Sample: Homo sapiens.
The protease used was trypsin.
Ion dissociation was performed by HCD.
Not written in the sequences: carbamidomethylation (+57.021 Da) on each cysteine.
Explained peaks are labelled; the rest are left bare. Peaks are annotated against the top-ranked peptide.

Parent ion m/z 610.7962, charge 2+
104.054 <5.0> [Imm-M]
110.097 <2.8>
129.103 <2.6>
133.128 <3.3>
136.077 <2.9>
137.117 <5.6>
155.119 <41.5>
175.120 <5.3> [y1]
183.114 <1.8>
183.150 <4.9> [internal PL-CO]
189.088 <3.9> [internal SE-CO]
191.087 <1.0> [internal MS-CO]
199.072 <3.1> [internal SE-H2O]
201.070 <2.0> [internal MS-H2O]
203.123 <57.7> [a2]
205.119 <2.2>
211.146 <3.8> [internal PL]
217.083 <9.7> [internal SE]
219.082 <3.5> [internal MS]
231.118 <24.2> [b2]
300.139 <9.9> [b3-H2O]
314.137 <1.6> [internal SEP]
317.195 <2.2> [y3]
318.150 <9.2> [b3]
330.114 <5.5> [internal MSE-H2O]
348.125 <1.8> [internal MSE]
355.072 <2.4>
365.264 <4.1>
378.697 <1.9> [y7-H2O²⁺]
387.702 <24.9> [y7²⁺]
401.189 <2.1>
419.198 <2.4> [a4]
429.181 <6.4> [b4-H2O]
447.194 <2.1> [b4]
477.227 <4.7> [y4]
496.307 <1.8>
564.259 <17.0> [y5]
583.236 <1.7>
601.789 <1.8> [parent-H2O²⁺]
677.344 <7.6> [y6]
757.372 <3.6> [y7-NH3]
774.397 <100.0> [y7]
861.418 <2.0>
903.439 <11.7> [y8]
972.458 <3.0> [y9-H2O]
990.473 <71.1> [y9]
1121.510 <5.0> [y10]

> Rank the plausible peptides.
VMSEPLSCAAR
Certainty: confident, 99%

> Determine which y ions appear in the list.
y1, y3, y4, y5, y6, y7, y8, y9 and y10.

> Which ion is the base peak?
Assignment for m/z 774.397: y7, i.e. the last 7 residues (PLSCAAR), charge 1+.

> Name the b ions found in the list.
b2, b3 and b4.